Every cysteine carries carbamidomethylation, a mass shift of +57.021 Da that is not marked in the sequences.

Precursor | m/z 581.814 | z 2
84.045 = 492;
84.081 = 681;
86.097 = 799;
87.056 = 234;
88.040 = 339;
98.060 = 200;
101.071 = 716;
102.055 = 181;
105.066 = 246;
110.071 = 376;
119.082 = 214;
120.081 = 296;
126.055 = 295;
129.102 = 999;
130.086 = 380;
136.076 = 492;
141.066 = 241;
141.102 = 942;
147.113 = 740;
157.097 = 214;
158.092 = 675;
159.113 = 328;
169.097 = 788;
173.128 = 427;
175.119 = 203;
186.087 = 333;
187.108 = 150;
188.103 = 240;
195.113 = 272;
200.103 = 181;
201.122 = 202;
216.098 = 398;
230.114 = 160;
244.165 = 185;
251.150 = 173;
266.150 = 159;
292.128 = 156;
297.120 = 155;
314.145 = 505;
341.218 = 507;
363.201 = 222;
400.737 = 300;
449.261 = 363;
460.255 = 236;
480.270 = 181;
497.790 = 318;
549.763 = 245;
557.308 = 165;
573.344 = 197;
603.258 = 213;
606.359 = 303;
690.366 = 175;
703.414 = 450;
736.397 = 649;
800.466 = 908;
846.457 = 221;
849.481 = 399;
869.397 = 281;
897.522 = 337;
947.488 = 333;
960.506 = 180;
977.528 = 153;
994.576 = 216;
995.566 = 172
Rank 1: NAQLYQQAVK
Posterior probability: 0.99
Modified residues: none
Calculated mass: 1161.6142 Da
Cleavages seen: 4 of 9
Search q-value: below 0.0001
From protein: Periplakin isoform X1 (ppl, A0AC58IPA3)
Stretches of unproven order: N1-A2, Y5-V9
Annotated peaks: 147.113 = y1, 736.397 = y6, 849.481 = y7, 186.087 = b2, 314.145 = b3, 129.102 = y1-18, 130.086 = y1-17, 960.506 = y8-17, 297.120 = b3-17, 87.056 = a1, 158.092 = a2, 84.045 = imm Q-17, 84.081 = imm K-17, 86.097 = imm L/I, 101.071 = imm Q, 136.076 = imm Y
Another precursor seems to contribute: APPPPPPPAPPK (2+), giving 169.097 = b2, 244.165 = y2, 266.150 = b3, 341.218 = y3, 363.201 = b4, 460.255 = b5, 557.308 = b6, 606.359 = y6, 703.414 = y7, 800.466 = y8, 897.522 = y9, 994.576 = y10

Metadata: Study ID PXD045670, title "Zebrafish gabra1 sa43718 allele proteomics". Sampled organism(s): Danio rerio. Sample conditions: material: whole brain homogenate. Peptides were produced with trypsin as the protease. The instrument was Q Exactive.